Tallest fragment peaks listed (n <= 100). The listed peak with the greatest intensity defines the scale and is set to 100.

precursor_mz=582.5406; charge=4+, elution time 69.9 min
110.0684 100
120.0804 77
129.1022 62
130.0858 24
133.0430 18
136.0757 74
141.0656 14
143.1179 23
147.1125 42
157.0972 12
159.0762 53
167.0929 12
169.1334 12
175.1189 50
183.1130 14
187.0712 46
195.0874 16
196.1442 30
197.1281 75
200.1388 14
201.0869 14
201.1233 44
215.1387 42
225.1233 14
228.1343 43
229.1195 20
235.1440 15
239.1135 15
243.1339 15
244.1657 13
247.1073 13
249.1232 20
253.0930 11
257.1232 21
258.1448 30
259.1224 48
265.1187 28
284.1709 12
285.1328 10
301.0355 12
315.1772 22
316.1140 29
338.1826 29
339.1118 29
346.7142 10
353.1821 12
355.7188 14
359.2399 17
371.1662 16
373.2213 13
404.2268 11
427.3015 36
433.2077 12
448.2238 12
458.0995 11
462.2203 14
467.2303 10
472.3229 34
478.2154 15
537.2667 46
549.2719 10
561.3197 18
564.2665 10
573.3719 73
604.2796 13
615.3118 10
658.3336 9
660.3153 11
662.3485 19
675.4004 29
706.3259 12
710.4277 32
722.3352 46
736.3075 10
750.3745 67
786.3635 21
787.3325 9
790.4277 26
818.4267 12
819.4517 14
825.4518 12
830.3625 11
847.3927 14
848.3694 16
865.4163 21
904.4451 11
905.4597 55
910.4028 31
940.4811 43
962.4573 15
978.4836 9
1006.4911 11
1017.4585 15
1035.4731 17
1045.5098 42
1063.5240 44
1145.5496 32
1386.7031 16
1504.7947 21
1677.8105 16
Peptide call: QIEYVNGHAEFVDDHTILAR (highly likely, 90%)
Mods: none | Calculated mass: 2326.1342 Da | Precursor error: -0.4 ppm | Stretches of unproven order: Q1-H8, E10-V12, L18-A19
Interpreted peaks: 120.0804 immonium F, 136.0757 immonium Y, 573.3719 y5+, 175.1189 y1+, 940.4811 y8+, 472.3229 y4+, 710.4277 y6+, 359.2399 y3+, 1677.8105 y15-NH3+, 1386.7031 y12+, 225.1233 b2-NH3+, 355.7188 y6++, 462.2203 b8-H2O++, 825.4518 y7+, 353.1821 b3-H2O+, 404.2268 y7-H2O++, 346.7142 y6-H2O++, 615.3118 b5-H2O+, 658.3336 y11++

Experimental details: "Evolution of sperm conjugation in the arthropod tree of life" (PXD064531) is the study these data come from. Enzyme used for proteolysis: trypsin. Which instrument? Orbitrap Fusion Lumos.